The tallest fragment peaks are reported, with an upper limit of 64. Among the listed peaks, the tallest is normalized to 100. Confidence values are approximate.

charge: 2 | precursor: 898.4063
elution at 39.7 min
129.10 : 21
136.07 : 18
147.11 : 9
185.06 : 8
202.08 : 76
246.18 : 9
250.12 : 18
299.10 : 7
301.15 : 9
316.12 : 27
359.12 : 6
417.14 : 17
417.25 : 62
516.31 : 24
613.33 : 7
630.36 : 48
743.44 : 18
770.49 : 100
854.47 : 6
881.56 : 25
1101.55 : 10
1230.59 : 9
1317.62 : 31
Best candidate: SNNYSEDDQINVGNVK
P(correct): 99%
Calculated mass: 1794.8020 Da
Share of listed intensity explained: 69%
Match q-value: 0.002
Protein: Methanol dehydrogenase (Cytochrome) large subunit apoprotein (SAMN04488557_2193, A0A1I7NHC5)
Location: 55-70
Measured neutral mass: 1794.798 Da
Residues the ladder does not order: S1-N2, D7-Q9, G13-N14
Ions assigned: y1 +K = 147.11; y2 +V = 246.18; y4 +GN = 417.25; y5 +V = 516.31; y6 +N = 630.36; y7 +I = 743.44; y10 +DDQ = 1101.55; y11 +E = 1230.59; y12 +S = 1317.62; b2 +SN = 202.08; b3 +N = 316.12; y1-H2O = 129.10; y6-NH3 = 613.33; y8-NH3 = 854.47; b2-NH3 = 185.06; b3-NH3 = 299.10; imm. Y = 136.07

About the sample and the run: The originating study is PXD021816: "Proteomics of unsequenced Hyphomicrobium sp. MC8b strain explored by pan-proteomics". Sample organism: Hyphomicrobium sp. MC8b. The sample: strain: MC8b; material: cells; medium: mineral minimal medium; time: exponential phase; genome: PRJEB40967. The sample was digested using trypsin. MS instrument: Q Exactive HF.